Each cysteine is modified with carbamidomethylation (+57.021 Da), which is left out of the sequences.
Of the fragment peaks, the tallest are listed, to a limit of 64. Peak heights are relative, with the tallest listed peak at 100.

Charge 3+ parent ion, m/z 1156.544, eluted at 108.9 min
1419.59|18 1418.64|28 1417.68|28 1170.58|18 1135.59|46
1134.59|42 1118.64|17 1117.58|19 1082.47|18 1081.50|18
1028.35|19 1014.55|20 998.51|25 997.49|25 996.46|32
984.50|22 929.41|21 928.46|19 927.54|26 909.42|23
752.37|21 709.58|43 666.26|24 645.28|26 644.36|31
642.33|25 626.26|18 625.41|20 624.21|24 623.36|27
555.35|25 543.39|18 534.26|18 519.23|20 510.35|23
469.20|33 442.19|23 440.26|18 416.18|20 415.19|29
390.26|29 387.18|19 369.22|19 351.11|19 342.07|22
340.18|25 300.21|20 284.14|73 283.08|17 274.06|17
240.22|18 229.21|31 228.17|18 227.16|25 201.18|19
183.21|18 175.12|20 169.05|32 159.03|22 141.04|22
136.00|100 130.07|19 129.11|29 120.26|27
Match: WSPASIADVTQADIDAYFVPADPELEFEKEN (90%)
PTMs: none
Share of listed intensity explained: 31%
Backbone bonds with an ion: 9 of 30
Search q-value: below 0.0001
Source protein: 3-hydroxyisobutyryl-CoA hydrolase (echA9, I7GDU3)
Residues: 318-348
Neutral mass: 3466.610 Da
Explained peaks: y3 = 390.26 | y4 = 519.23 | y5 = 666.26 | y9 = 1134.59 | y12 = 1417.68 | y12(2+) = 709.58 | b2 = 274.06 | b4 = 442.19 | b6 = 642.33 | b9 = 927.54 | y9-NH3 = 1117.58 | b9-H2O = 909.42 | immonium F = 120.26 | immonium Y = 136.00 | b9 iso1 = 928.46 | y9-NH3 iso1 = 1118.64 | y12 iso1 = 1418.64

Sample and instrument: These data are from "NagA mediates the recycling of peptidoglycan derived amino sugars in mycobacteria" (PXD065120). The sample is from Mycolicibacterium smegmatis. The proteins were cleaved with trypsin. Analysis was carried out on Orbitrap Fusion. Low-resolution MS/MS; allow 0.5 m/z on fragment masses.